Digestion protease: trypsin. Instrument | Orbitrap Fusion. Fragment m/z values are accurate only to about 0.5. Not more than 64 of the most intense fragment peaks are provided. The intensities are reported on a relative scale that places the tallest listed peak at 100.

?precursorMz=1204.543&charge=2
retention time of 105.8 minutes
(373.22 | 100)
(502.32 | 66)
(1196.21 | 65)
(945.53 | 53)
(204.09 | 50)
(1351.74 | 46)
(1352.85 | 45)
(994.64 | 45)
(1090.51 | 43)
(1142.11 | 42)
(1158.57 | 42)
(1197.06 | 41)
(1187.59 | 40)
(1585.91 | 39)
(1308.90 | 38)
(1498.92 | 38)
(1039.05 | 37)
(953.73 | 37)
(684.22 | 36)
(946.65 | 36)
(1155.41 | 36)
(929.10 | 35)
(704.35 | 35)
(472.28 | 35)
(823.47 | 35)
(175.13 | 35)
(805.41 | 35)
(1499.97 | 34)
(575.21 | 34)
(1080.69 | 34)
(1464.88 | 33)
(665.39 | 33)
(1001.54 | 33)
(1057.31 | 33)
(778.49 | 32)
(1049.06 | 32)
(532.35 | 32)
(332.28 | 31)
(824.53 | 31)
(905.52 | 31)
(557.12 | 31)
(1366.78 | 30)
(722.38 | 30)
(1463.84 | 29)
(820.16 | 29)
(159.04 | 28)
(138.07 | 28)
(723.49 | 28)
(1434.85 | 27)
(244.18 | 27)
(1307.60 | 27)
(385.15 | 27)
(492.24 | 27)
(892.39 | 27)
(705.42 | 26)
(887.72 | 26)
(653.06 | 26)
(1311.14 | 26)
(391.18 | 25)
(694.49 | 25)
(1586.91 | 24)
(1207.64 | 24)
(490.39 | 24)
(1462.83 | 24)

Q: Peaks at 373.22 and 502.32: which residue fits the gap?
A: The difference is 129.10, which corresponds to glutamate (E), residue mass 129.04.

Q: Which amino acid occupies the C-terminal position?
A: The residue is arginine (R).

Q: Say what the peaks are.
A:
y1	175.13
y3	373.22
y4	502.32
y5	665.39
y6	778.49
y8	994.64
y11	1351.74
y12	1498.92
y13	1585.91
y17++	1039.05
b3	332.28
b5	575.21
b6	722.38
b7	823.47
b6-H2O	704.35
b7-H2O	805.41
b8-H2O	892.39
a4	490.39
a6	694.49
immonium W	159.04
y11 isotope	1352.85
y12 isotope	1499.97
y13 isotope	1586.91

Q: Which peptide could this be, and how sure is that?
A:
#1 ESDWGFTSFM[+15.9949]PLSELYEPTR: secure, 99%

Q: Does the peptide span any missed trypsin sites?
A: No site was missed.

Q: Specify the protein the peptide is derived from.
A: Ubiquitin C-terminal hydrolase 13 (UBP13, Q84WU2), residues 145 to 164 (shared; other genes: 3).

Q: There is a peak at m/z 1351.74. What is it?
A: The signal at m/z 1351.74 corresponds to y11, namely the last 11 residues (MPLSELYEPTR), charge 1+.